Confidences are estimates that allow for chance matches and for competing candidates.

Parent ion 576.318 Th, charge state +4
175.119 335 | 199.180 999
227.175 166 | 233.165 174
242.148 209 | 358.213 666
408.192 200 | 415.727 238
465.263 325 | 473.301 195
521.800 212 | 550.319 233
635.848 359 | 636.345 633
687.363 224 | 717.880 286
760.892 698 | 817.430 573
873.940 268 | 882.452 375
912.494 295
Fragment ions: a2 at 199.180 | y13^2 at 760.892 | y6^2 at 358.213 | y14^2 at 817.430 | y11^2 at 635.848 | y1 at 175.119 | y8^2 at 465.263 | y8-NH3 at 912.494 | y7^2 at 415.727 | b12^2 at 687.363 | y9^2 at 521.800 | internal IQ at 242.148 | y4 at 473.301 | b2 at 227.175
Putative peptide: IIQGKELSYNNLVDLEAARR
Match confidence: 50%
Runners-up: ILQGKELSYNNLVDLEAARR (prob. 50%)

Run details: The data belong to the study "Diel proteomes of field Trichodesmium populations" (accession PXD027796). Hand-picked colonies rinsed in filtered seawater, collected on 0.2 µm filters and flash frozen; SDS protein extraction, tube-gel trypsin digestion; 4 h C18 nanoLC gradient on a Q Exactive HF, MS1 m/z 380-1280, data-dependent acquisition. Conditions of this sample: organism: Trichodesmium; material: colonies of mixed morphology; setting: open ocean surface, subtropical Atlantic; extract: SDS protein extract, tryptic digest. Proteolytic enzyme: trypsin. Recorded on Q Exactive HF.